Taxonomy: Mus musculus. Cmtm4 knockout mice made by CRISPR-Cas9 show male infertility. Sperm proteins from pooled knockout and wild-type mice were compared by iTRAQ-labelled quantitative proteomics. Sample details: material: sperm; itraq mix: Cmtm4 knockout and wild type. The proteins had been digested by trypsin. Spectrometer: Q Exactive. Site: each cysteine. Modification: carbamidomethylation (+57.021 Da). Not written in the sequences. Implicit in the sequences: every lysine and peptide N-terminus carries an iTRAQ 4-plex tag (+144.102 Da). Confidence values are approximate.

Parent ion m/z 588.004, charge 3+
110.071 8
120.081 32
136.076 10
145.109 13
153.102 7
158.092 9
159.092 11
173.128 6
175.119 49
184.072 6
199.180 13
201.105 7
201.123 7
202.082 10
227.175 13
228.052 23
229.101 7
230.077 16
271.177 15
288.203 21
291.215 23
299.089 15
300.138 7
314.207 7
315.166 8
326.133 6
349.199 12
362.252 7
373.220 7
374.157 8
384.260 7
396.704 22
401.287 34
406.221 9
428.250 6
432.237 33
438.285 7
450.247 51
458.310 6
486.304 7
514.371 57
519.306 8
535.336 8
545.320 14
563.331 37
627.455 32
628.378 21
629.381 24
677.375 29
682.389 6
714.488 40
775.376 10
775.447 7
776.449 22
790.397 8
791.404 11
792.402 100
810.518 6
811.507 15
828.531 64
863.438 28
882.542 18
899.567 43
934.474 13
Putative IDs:
1. GFTLNDAANSLLIIR: 99%
Mods: only the fixed ones
Monoisotopic mass: 1760.9907 Da
Share of listed intensity explained: 74%
Bonds covered: 13 of 14
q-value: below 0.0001
Source protein: Leucine-rich PPR motif-containing protein, mitochondrial (Lrpprc, Q6PB66)
Organism: Mus musculus
Observed mass: 1760.990 Da
Marked peaks: 792.402 = b6; 828.531 = y7; 514.371 = y4; 450.247 = b3; 175.119 = y1; 899.567 = y8; 714.488 = y6; 563.331 = b4; 401.287 = y3; 432.237 = b3-18; 120.081 = Imm-F; 627.455 = y5; 677.375 = b5; 863.438 = b7; 288.203 = y2; 882.542 = y8-17; 230.077 = ND internal; 811.507 = y7-17; 271.177 = y2-17; 545.320 = b4-18; 199.180 = LL-28 internal; 145.109 = cleaved tag; 934.474 = b8; 227.175 = LL internal; 349.199 = b2; 775.376 = b6-17; 202.082 = NS internal; 158.092 = y1-17; 535.336 = a4; 315.166 = NSL internal; 384.260 = y3-17; 314.207 = SLL internal; 201.123 = SL internal; 184.072 = NS-18 internal; 428.250 = NSLL internal; 173.128 = SL-28 internal; 810.518 = y7-18